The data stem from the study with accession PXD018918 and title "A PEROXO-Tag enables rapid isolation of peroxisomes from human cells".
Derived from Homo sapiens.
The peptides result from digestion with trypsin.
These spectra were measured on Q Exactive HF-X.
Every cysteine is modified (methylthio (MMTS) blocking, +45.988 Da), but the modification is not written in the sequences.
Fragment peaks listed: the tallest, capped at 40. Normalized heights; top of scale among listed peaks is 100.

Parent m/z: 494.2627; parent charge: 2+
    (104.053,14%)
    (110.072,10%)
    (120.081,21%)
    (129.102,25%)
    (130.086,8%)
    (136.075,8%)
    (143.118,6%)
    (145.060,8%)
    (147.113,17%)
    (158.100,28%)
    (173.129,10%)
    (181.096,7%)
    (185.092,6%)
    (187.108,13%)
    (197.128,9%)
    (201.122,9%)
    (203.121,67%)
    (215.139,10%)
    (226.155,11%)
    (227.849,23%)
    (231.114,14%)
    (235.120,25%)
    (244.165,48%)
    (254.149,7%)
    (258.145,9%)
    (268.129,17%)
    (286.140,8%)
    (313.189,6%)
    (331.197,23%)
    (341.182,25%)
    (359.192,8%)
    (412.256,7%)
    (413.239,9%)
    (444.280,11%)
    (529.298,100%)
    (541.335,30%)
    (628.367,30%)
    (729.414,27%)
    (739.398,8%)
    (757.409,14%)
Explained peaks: y1 at 147.113; y4 at 444.280; y5 at 541.335; y6 at 628.367; y7 at 757.409; b2 at 231.114; y1-H2O at 129.102; y1-NH3 at 130.086; y7-H2O at 739.398; a2 at 203.121; immonium M at 104.053
Putative peptide: MVESPPSLK
Certainty: 99%
Alternative assignments: -
Calculated mass: 986.5107 Da
Intensity explained: 32%
Backbone bonds with an ion: 5 of 8
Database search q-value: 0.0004
Protein: GDP-Man:Man(3)GlcNAc(2)-PP-Dol alpha-1,2-mannosyltransferase (ALG11, Q2TAA5)
Residues whose order the peaks leave open: M1-V2, P6-L8